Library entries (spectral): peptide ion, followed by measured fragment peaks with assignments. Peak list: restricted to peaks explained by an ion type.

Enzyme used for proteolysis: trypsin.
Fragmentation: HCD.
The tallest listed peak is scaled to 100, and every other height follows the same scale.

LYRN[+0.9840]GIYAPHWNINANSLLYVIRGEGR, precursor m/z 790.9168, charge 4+
228.134	15	NI internal
232.141	59	y2
235.120	63	PH internal
249.160	16	a2
277.155	11	b2
296.151	9	HW-CO internal
301.130	15	WN internal
324.146	9	HW internal
334.176	7	GIY internal
418.206	18	y4
433.257	12	b3
476.748	8	b8 2+
548.284	52	b4
593.805	28	b10 2+
670.364	12	y6-NH3
688.887	9	y12 2+
689.391	10	y12 2+ isotope
704.710	7	y18 3+
718.392	22	b6
724.409	16	y13 2+
743.864	18	b12 2+
769.439	15	y7-NH3
772.910	7	y14-NH3 2+
781.428	42	y14 2+
786.421	8	p-H2O 4+
837.969	29	y15 2+
853.457	15	a7
881.453	29	b7
886.482	13	y16-NH3 2+
894.991	69	y16 2+
924.498	51	a8
932.495	22	y8-NH3
952.490	100	b8
979.524	11	y17-NH3 2+
988.032	57	y17 2+
1045.578	14	y9-NH3
1049.544	8	b9
1056.565	14	y18 2+
1105.088	14	y19 2+
1186.601	19	b10
1245.690	22	y11-NH3
Certainty: 0.98